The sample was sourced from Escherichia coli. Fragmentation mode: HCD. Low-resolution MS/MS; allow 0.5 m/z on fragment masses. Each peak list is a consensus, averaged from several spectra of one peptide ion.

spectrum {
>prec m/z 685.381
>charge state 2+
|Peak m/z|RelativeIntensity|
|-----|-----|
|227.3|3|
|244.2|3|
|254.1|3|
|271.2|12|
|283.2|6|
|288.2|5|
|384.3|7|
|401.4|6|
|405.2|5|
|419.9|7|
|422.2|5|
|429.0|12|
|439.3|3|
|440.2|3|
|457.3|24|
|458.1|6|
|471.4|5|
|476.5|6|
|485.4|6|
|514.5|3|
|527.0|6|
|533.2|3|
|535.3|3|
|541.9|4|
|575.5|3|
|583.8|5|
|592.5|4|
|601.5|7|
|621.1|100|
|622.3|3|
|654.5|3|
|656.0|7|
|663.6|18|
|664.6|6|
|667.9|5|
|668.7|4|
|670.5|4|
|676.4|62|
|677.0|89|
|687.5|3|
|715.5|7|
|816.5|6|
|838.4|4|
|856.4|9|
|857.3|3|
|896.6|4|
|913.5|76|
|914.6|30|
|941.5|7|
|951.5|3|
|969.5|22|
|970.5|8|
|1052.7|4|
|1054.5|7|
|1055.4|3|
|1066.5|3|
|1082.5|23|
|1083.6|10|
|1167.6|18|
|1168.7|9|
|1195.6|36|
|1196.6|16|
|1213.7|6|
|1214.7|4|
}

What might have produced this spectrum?
EGNRPTNSILLR (prob. 99%)

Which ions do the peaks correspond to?
y2-NH3 (271.2); b3-H2O (283.2); y2 (288.2); y3-NH3 (384.3); y3 (401.4); b8++ (429.0); b4-H2O (439.3); b4 (457.3); b4 M+1 (458.1); y4 (514.5); y9++ (535.3); y10++ (592.5); y5 (601.5); y11++ (621.1); parent-H2O++ (676.4); y6 (715.5); y7 (816.5); b8-H2O (838.4); b8 (856.4); b8 M+1 (857.3); y8 (913.5); y8 M+1 (914.6); a9 (941.5); b9-H2O (951.5); b9 (969.5); b9 M+1 (970.5); y9-NH3 (1052.7); b10 (1082.5); b10 M+1 (1083.6); a11 (1167.6); b11 (1195.6); b11 M+1 (1196.6)